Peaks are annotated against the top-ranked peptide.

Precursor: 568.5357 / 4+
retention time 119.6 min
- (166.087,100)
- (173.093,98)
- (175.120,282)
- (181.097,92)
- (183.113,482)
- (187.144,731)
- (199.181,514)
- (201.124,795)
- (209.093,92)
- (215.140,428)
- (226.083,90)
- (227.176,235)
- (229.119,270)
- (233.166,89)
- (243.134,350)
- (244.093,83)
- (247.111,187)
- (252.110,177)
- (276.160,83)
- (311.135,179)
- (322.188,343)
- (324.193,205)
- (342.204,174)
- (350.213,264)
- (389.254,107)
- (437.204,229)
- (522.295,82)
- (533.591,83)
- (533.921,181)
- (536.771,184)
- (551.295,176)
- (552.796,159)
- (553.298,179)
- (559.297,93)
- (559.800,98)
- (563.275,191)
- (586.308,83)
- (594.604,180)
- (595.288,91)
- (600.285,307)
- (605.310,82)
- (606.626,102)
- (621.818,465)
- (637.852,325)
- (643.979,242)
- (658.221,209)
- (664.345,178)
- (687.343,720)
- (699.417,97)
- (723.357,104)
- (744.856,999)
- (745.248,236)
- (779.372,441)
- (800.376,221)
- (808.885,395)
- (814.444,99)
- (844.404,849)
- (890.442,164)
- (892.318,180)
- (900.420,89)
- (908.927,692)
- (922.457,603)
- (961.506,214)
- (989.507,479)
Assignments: {"175.120": "y1", "199.181": "internal LL-CO", "201.124": "a2", "215.140": "internal LE-CO", "227.176": "internal LL", "229.119": "b2", "243.134": "internal LE", "244.093": "internal QD", "252.110": "internal HN", "322.188": "y2", "324.193": "b3-H2O", "342.204": "b3", "536.771": "y8 2+", "563.275": "y14 3+", "586.308": "y9 2+", "621.818": "y10 2+", "643.979": "y16 3+", "664.345": "y5", "687.343": "y11 2+", "744.856": "y12 2+", "800.376": "y13-NH3 2+", "808.885": "y13 2+", "844.404": "y14 2+", "900.420": "y15-NH3 2+", "908.927": "y15 2+"}
Interpretation: EVLLEAQDMAVRDHNVEFR (secure, 99%)
PTMs: none; Calculated mass: 2270.1114 Da; Error: +1.0 ppm

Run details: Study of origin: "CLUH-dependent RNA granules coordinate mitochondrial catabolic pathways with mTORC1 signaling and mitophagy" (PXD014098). The sample is from Mus musculus. Conditions of this sample: material: primary hepatocytes; genotype: liver-specific Cluh knockout. Proteins were proteolysed with trypsin. The measurements used Q Exactive as the mass spectrometer and HCD for fragmentation.